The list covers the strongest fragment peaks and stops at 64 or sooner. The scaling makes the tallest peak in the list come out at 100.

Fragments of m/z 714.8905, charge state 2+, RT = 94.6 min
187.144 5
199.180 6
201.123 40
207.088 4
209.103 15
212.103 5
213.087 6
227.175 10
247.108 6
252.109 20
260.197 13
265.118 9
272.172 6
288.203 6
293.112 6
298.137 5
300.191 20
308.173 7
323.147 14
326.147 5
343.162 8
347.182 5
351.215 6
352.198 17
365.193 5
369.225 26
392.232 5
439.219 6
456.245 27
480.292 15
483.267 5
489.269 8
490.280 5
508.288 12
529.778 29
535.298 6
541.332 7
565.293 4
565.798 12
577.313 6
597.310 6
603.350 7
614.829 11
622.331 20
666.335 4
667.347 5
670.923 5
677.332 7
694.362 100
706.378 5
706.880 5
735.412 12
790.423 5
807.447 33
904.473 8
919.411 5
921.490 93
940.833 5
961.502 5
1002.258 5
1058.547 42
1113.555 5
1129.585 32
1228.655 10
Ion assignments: 272.17 = y2, 369.23 = y3, 483.27 = y4, 597.31 = y5, 694.36 = y6, 807.45 = y7, 921.49 = y8, 1058.55 = y9, 529.78 = y9++, 1129.59 = y10, 565.29 = y10++, 1228.66 = y11, 614.83 = y11++, 201.12 = b2, 300.19 = b3, 508.29 = b5, 622.33 = b6, 735.41 = b7, 351.22 = y3-H2O, 352.20 = y3-NH3, 677.33 = y6-NH3, 790.42 = y7-NH3, 490.28 = b5-H2O, 480.29 = a5, 706.38 = precursor-NH3++, 209.10 = int AH, 212.10 = int PN, 252.11 = int HN, 308.17 = int VAH, 323.15 = int AHN, 326.15 = int PNN, 365.19 = int HNL, 706.88 = precursor-NH3++ M+1
Candidate sequences:
* SLVAHNLPNNPPR (confident, 99%)
Modified residues: none; Mass error: +2.2 ppm; Backbone bonds with an ion: 10 of 12; Source protein: Sulfite reductase, dissimilatory-type, beta subunit (dsrB-1, Q8KE39); Precursor neutral mass: 1427.766 Da; Peptide ends: one end was not made by the enzyme

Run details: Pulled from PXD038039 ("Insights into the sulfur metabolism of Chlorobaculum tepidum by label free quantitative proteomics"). The sample under study is from Chlorobaculum tepidum TLS. Sample conditions: material: whole cell lysate; time: 20 hours post incubation. Proteolysis: trypsin. Method used for fragmentation: HCD.